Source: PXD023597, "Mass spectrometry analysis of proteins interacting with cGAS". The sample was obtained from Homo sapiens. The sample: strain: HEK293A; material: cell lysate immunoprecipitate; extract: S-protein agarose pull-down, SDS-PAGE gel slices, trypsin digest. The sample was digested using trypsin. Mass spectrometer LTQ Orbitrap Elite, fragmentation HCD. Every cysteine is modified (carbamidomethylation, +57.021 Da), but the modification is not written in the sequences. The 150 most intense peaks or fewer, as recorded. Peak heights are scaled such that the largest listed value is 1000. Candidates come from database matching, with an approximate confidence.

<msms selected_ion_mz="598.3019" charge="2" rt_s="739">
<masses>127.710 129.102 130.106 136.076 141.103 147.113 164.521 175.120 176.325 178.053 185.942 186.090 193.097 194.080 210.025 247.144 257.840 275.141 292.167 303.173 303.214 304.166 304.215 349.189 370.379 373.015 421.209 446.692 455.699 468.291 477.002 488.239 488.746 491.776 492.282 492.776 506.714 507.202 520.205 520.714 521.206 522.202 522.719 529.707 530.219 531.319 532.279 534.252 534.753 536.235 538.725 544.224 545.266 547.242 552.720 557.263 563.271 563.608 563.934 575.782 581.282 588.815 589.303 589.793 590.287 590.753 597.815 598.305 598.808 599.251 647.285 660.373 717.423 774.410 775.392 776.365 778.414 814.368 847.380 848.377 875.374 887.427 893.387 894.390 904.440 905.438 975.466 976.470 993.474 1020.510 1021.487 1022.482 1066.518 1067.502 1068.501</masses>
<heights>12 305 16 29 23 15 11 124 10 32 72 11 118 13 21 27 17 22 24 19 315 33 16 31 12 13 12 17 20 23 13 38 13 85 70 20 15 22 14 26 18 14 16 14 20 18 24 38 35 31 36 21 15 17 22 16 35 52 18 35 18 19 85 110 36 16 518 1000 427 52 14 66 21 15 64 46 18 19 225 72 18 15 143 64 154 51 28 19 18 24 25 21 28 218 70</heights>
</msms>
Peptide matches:
- KYEDEIN(deam)KR (high)
Modified residues: deamidation on N7; Molecular formula: C51H82N14O19; Monoisotopic mass: 1194.5881 Da; Precursor error: +1.0 ppm; Bond coverage: 7 of 8; Stretches of unproven order: I6-N7
Fragment matches: 136.08 = Imm-Y, 175.12 = y(1), 275.14 = b(2)-NH3, 292.17 = b(2), 303.21 = y(2), 304.22 = y(2) 13C, 421.21 = b(3), 531.32 = y(4), 534.25 = y(8)++, 534.75 = y(8)++ 13C, 536.24 = b(4), 589.30 = prec-H2O++, 589.79 = prec-NH3++, 598.31 = prec++, 598.81 = prec++ 13C, 660.37 = y(5), 775.39 = y(6), 875.37 = b(7)-H2O, 893.39 = b(7), 894.39 = b(7) 13C, 904.44 = y(7), 905.44 = y(7) 13C, 1021.49 = b(8), 1022.48 = b(8) 13C, 1067.50 = y(8), 1068.50 = y(8) 13C